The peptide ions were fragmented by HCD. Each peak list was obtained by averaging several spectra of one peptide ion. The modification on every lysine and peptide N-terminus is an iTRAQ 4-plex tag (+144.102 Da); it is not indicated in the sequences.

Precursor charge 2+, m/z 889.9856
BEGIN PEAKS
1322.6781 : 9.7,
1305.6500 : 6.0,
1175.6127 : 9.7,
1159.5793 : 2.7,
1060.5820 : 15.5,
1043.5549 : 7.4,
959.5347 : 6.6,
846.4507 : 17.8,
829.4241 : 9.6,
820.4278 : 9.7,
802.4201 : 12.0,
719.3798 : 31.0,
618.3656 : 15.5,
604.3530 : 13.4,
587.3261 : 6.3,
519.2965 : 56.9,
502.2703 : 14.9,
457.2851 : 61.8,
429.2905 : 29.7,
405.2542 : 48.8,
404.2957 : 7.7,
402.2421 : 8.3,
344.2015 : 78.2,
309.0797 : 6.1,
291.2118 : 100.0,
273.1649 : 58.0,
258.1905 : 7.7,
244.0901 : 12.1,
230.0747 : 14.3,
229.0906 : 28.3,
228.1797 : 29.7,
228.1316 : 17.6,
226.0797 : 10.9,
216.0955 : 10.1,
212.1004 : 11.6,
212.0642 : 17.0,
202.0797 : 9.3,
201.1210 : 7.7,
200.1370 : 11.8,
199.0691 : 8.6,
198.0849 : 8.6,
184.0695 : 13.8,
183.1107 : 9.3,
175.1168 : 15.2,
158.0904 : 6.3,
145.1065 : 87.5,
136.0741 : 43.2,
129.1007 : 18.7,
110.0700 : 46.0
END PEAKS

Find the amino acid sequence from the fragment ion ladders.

In neutral form, the 2+ precursor at m/z 889.9856 has a mass of 1777.957 Da.

y ions: C-terminus first, starting mass water plus a proton (19.018):
y1 291.2118: +272.1940 = K(+144.10)
y2 405.2542: +114.0424 = N
y3 519.2965: +114.0423 = N
y4 618.3656: +99.0691 = V
y6 846.4507: +228.0851 = a gap that may be M + P, or N + N (this step gives no order)
y7 959.5347: +113.0840 = L/I
y8 1060.5820: +101.0473 = T
y9 1175.6127: +115.0307 = D
y10 1322.6781: +147.0654 = F
Difference between MH+ and the last y ion: 456.29 = maybe R + R, after taking off the terminal +144.10

From a start of one proton (1.007), the b ions read from the N-terminal end:
b1 273.1649: +272.1576 = Q with the terminal +144.10
b2 344.2015: +71.0366 = A
b3 457.2851: +113.0836 = L/I
b4 604.3530: +147.0679 = F
b5 719.3798: +115.0268 = D
b6 820.4278: +101.0480 = T

These steps get as far as QALFDTL{228.0851}VNNK, leaving the gaps open. Mass does not tell L from I, so L stands for either.

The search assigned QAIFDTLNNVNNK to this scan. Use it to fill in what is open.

228.0851 Da is NN, whose residues add up to 228.086.
Its calculated mass is 1777.957 Da, and the precursor gives 1777.957.

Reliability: very strong, 99%
Fragment assignments: 291.2118 is y1; 405.2542 is y2; 519.2965 is y3; 618.3656 is y4; 846.4507 is y6; 959.5347 is y7; 1060.5820 is y8; 1175.6127 is y9; 1322.6781 is y10; 273.1649 is b1; 344.2015 is b2; 457.2851 is b3; 604.3530 is b4; 719.3798 is b5; 820.4278 is b6; 502.2703 is y3-NH3; 829.4241 is y6-NH3; 1043.5549 is y8-NH3; 1305.6500 is y10-NH3; 587.3261 is b4-NH3; 802.4201 is b6-H2O; 429.2905 is a3; 200.1370 is int LN-CO; 228.1316 is int LN; 229.0906 is int NN; 145.1065 is tag ion